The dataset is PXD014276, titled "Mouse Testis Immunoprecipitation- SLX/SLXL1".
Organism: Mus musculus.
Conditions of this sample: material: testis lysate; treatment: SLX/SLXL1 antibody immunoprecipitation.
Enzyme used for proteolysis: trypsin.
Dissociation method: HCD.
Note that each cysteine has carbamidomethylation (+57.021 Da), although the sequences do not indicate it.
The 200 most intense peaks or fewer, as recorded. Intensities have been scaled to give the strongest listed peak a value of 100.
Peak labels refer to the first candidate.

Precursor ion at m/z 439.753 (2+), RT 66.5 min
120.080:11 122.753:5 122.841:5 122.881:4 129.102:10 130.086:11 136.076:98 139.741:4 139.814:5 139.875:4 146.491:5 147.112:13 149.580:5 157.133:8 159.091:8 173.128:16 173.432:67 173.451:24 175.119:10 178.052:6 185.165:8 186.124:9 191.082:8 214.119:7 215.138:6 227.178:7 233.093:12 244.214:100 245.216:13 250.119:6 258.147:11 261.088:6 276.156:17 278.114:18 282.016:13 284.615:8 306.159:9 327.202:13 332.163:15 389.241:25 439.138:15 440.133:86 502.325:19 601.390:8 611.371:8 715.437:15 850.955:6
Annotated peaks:
147.112  y1
276.156  y2
389.241  y3
502.325  y4
601.390  y5
715.437  y6
278.114  b2
129.102  y1-H2O
130.086  y1-NH3
258.147  y2-H2O
261.088  b2-NH3
250.119  a2
327.202  int. NVI
136.076  immonium Y
Peptide: YNVILEK
Confidence in the match: near certain, 99%
Also possible: none close
Mods: none; Calculated monoisotopic mass: 877.4909 Da; Explained intensity: 34%; Bonds covered: 6 of 6; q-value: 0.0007; Neutral mass: 877.491 Da; Order not fixed by the main ion series: none